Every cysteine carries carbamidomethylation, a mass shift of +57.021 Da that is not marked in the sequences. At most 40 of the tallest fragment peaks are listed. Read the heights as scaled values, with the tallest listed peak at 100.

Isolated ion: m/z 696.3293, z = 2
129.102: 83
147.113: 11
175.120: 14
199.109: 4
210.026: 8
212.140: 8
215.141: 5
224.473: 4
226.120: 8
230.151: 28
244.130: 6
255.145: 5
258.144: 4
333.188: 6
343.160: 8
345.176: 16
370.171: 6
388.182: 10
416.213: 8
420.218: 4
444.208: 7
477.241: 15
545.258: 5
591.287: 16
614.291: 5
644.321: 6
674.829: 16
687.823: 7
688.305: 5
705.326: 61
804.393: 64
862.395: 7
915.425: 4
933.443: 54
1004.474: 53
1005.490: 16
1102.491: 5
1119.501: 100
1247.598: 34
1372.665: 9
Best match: (carb)-TKDAEVNNGSSAR [85%] or another sequence or form [15%]
Mods: carbamylation on the N-terminus
Formula: C53H90N20O24
Theoretical neutral mass: 1390.6437 Da
Intensity explained: 64%
Backbone bonds with an ion: 11 of 12
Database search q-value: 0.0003
Protein match: Heat shock protein STI1 (STI1, P15705)
Location: 492-504
Protein's organism: Saccharomyces cerevisiae
Peak identities:
129.102: 83 (unknown)
147.113: 11 (unknown)
175.120: 14 (y1)
199.109: 4 (unknown)
210.026: 8 (unknown)
212.140: 8 (unknown)
215.141: 5 (unknown)
224.473: 4 (unknown)
226.120: 8 (unknown)
230.151: 28 (unknown)
244.130: 6 (internal KD)
255.145: 5 (b2-H2O)
258.144: 4 (unknown)
333.188: 6 (y3)
343.160: 8 (internal EVN)
345.176: 16 (unknown)
370.171: 6 (b3-H2O)
388.182: 10 (b3)
416.213: 8 (unknown)
420.218: 4 (y4)
444.208: 7 (internal KDAE)
477.241: 15 (y5)
545.258: 5 (unknown)
591.287: 16 (y6)
614.291: 5 (unknown)
644.321: 6 (unknown)
674.829: 16 (unknown)
687.823: 7 (unknown)
688.305: 5 (y7-NH3)
705.326: 61 (y7)
804.393: 64 (y8)
862.395: 7 (unknown)
915.425: 4 (b8)
933.443: 54 (y9)
1004.474: 53 (y10)
1005.490: 16 (unknown)
1102.491: 5 (unknown)
1119.501: 100 (y11)
1247.598: 34 (y12)
1372.665: 9 (unknown)

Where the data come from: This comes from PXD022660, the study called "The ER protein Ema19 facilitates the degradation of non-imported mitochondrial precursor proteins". The study's record names Chlamydomonas reinhardtii and Saccharomyces cerevisiae. Recorded for this sample: material: cell lysate; medium: full medium with 2% glucose; extract: GFP-Trap co-immunoprecipitation, on-bead tryptic digest. Proteins were proteolysed with trypsin. The instrument in this experiment was Q Exactive HF. The software merged each recognised isotope cluster into one peak at charge 1.